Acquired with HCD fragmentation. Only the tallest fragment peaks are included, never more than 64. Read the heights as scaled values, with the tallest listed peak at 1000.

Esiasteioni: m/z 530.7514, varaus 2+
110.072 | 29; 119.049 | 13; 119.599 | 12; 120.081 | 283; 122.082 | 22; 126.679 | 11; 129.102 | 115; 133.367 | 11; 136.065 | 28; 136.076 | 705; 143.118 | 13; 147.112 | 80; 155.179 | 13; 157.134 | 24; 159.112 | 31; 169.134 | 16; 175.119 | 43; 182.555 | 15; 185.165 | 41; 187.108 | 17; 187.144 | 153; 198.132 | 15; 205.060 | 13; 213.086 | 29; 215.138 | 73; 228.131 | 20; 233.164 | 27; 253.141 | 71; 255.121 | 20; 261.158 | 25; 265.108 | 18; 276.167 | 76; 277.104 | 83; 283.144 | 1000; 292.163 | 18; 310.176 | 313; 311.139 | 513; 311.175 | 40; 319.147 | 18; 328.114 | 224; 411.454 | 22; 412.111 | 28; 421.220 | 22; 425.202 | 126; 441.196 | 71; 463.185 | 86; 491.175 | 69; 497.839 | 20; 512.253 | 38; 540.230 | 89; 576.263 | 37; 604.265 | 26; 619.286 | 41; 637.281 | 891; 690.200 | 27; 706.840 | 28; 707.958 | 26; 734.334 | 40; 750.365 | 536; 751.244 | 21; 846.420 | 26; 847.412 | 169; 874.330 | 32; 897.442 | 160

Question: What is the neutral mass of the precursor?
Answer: 1059.488 Da [(m/z − 1.00728) × 2].

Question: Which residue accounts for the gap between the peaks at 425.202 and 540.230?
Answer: The difference is 115.028, which corresponds to aspartate (D), residue mass 115.027.

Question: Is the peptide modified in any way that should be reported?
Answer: No, nothing to report.

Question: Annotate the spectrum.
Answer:
- y1 +K, 147.11
- y2 +Y, 310.18
- y3 +D, 425.20
- y4 +D, 540.23
- y5 +P, 637.28
- y5++, 319.15
- y6 +L, 750.37
- y7 +F, 897.44
- b2 +YF, 311.14
- y1-H2O, 129.10
- y2-H2O, 292.16
- a2, 283.14
- int. PD, 213.09
- int. FL-CO, 233.16
- int. FL, 261.16
- int. PDD, 328.11
- int. LPDD, 441.20
- int. PDDY, 491.18
- imm. F, 120.08
- imm. Y, 136.08

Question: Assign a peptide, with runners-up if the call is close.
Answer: YFLPDDYK (very strong, 99%)